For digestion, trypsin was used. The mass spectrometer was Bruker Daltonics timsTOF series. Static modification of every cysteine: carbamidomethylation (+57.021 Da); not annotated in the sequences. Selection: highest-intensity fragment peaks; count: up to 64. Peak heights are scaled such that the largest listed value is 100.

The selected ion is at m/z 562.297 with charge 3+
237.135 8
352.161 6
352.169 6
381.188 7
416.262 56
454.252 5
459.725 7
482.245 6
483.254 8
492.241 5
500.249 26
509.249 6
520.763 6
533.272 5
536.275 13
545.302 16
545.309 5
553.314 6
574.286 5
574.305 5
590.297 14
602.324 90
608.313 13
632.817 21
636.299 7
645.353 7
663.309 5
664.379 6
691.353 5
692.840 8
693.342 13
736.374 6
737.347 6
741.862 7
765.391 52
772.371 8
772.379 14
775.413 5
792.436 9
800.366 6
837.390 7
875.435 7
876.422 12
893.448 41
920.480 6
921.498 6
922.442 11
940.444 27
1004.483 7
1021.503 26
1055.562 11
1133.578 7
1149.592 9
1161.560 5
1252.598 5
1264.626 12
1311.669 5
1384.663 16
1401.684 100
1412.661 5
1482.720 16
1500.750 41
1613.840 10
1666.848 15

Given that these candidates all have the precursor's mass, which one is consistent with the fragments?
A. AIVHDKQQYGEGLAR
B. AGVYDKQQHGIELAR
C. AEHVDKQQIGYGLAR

Answer: A
A count of matched b and y ions gives 15 for A, 1 for B and 2 for C.

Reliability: 0.99
Peak annotations:
  237.135 int(VH)
  352.161 int(VHD)
  381.188 int(HDK)
  416.262 y4
  500.249 int(DKQQ)
  509.249 int(HDKQ)
  533.272 b9-H2O²⁺
  536.275 b5
  545.302 y5
  602.324 y6
  632.817 y11²⁺
  664.379 b6
  692.840 y12-NH3²⁺
  693.342 y12-NH3²⁺ iso1
  765.391 y7
  775.413 b7-NH3
  792.436 b7
  875.435 y8-H2O
  876.422 y8-NH3
  893.448 y8
  1004.483 y9-NH3
  1021.503 y9
  1149.592 y10
  1252.598 b11-NH3
  1264.626 y11
  1384.663 y12-NH3
  1401.684 y12
  1500.750 y13
  1613.840 y14